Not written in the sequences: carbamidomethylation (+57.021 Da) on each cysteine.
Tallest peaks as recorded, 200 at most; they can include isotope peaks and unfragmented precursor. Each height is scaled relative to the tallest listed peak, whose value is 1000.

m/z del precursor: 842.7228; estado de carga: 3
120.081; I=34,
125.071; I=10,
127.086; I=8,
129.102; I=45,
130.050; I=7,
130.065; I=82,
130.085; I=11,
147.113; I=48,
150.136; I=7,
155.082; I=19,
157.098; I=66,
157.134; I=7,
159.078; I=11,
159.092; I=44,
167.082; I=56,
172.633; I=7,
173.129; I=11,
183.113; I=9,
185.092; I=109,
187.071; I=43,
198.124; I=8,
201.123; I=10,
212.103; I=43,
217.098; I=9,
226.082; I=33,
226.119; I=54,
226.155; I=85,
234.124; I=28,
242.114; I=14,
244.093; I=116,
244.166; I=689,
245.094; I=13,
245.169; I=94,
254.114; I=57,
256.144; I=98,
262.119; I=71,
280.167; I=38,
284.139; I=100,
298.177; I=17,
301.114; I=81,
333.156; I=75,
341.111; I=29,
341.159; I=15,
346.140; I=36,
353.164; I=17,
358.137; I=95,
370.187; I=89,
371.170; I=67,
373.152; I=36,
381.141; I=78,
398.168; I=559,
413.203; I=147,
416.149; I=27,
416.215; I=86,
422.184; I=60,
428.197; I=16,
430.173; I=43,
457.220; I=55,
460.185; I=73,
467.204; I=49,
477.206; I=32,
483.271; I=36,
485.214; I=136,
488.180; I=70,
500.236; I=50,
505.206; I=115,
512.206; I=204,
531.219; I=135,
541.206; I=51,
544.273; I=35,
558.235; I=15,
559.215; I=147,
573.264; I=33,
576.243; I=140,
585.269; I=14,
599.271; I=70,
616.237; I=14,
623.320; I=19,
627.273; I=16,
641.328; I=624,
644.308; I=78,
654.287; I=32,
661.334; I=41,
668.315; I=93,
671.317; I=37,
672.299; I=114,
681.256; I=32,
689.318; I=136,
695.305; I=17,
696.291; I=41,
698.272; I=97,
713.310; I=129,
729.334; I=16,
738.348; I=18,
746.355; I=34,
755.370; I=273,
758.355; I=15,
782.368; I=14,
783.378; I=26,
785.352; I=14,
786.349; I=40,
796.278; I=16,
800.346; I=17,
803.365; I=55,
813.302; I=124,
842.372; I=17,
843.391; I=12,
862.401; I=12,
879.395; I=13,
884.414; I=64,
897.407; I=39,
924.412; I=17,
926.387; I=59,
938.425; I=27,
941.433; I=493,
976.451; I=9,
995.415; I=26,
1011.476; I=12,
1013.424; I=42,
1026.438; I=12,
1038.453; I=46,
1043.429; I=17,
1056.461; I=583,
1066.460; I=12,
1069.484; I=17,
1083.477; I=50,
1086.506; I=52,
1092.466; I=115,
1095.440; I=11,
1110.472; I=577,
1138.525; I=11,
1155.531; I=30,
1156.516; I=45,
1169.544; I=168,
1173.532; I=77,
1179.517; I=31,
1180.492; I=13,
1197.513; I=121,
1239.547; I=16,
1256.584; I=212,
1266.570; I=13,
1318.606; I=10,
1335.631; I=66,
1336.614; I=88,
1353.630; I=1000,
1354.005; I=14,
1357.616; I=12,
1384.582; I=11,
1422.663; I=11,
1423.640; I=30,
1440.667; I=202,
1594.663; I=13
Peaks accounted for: 1353.630 is y13+ | 244.166 is y2+ | 641.328 is y6+ | 1056.461 is y10+ | 398.168 is internal GENP | 941.433 is y9+ | 755.370 is y7+ | 1256.584 is y12+ | 1440.667 is y14+ | 1169.544 is y11+ | 413.203 is internal PSLD | 559.215 is b6-NH3+ | 576.243 is b6+ | 244.093 is b3+ | 505.206 is b5+ | 672.299 is b7-NH3+ | 185.092 is internal SP | 284.139 is internal PW | 256.144 is internal PW-CO | 358.137 is b4+ | 245.169 is y2+ iso1 | 668.315 is y13-H2O++ | 1336.614 is y13-NH3+ | 416.215 is y4+ | 226.155 is y2-H2O+ | 301.114 is internal GEN | 1173.532 is b12+ | 333.156 is internal NFA | 262.119 is internal NF | 488.180 is b5-NH3+ | 599.271 is internal PSLDGE | 371.170 is internal PWS | 157.098 is internal SP-CO | 1335.631 is y13-H2O+ | 884.414 is y8+ | 167.082 is internal SP-H2O | 803.365 is b9+ | 226.119 is internal PQ | 1086.506 is b11+ | 147.113 is y1+ | 1038.453 is y10-H2O+ | 1156.516 is b12-NH3+ | 129.102 is y1-H2O+ | 159.092 is immonium W | 187.071 is internal GE | 212.103 is internal NP | 786.349 is b9-NH3+ | 280.167 is internal PSL-H2O | 671.317 is b7-H2O+ | 544.273 is y5+ | 746.355 is b8+ | 120.081 is immonium F | 226.082 is b3-H2O+ | 477.206 is a5+ | 1423.640 is y14-NH3+ | 1155.531 is b12-H2O+ | 341.111 is b4-NH3+ | 234.124 is internal NF-CO | 155.082 is internal GP | 623.320 is y6-H2O+ | 738.348 is y7-NH3+ | 924.412 is y9-NH3+ | 1069.484 is b11-NH3+ | 298.177 is internal PSL | 353.164 is internal PWS-H2O | 1239.547 is y12-NH3+ | 558.235 is b6-H2O+ | 341.159 is internal GPW | 785.352 is b9-H2O+ | 245.094 is b3+ iso1 | 862.401 is y16++ | 1357.616 is b14+ | 1011.476 is y20++ | 1422.663 is y14-H2O+ | 130.085 is y1-NH3+ | 159.078 is internal GE-CO | 173.129 is internal SL-CO | 201.123 is internal SL | 183.113 is internal SL-H2O | 127.086 is internal GP-CO | 198.124 is internal PQ-CO
What it could be:
  GGENFAIGGPWSPSLDGENPQGDPK (confidence 99%)
Chemical formula: C110H160N30O39
Mass error: +0.3 ppm
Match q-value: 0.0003
Taxon: Trichoplusia ni
Stretches of unproven order: G1-E3, I7-G8, P10-W11, G22-D23

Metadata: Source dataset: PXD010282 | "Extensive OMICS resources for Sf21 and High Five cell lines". Organisms in this study: Spodoptera frugiperda and Trichoplusia ni. Sample details: strain: High Five; material: cells; extract: tryptic peptides, high pH reversed-phase prefractionated; method: MaxQuant Andromeda peak list, HCD FTMS. Proteins were subjected to digestion with trypsin. Fragment peaks have been charge-reduced to 1+ wherever their charge could be determined.